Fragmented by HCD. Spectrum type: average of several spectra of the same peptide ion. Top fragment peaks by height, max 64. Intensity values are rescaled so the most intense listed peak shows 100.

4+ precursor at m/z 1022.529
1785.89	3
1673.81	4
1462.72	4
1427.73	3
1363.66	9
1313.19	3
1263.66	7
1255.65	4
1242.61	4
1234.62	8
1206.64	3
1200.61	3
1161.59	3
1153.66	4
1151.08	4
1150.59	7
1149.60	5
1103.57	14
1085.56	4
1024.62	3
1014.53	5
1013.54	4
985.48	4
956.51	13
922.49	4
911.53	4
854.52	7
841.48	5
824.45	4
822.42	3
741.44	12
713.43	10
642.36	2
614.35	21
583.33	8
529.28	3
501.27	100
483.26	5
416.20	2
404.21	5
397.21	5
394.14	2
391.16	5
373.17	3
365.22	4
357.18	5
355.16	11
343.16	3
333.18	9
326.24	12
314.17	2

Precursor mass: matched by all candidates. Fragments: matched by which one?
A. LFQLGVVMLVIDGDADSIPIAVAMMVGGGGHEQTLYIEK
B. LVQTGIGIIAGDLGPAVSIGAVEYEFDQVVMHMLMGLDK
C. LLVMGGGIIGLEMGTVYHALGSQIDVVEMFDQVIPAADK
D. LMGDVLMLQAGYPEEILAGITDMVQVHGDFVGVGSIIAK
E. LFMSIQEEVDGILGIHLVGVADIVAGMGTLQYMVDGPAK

LLVMGGGIIGLEMGTVYHALGSQIDVVEMFDQVIPAADK, choice C. Totals of matched b and y ions: 0 for A, 1 for B, 20 for C, 0 for D and 0 for E.

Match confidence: high, 99%
Peaks accounted for: y3 at 333.18, y4 at 404.21, y5 at 501.27, y6 at 614.35, y7 at 713.43, y8 at 841.48, y9 at 956.51, y10 at 1103.57, y11 at 1234.62, y12 at 1363.66, y13 at 1462.72, b3 at 326.24, b8 at 741.44, b9 at 854.52, b11 at 1024.62, b12 at 1153.66, b20^2 at 1013.54, b23^2 at 1149.60, b25^2 at 1263.66, b26^2 at 1313.19, y5-H2O at 483.26, y8-NH3 at 824.45, internal-DVV at 314.17, internal-DQV at 343.16, internal-PAAD at 355.16, internal-QID at 357.18, internal-FDQ at 391.16, internal-MFD at 394.14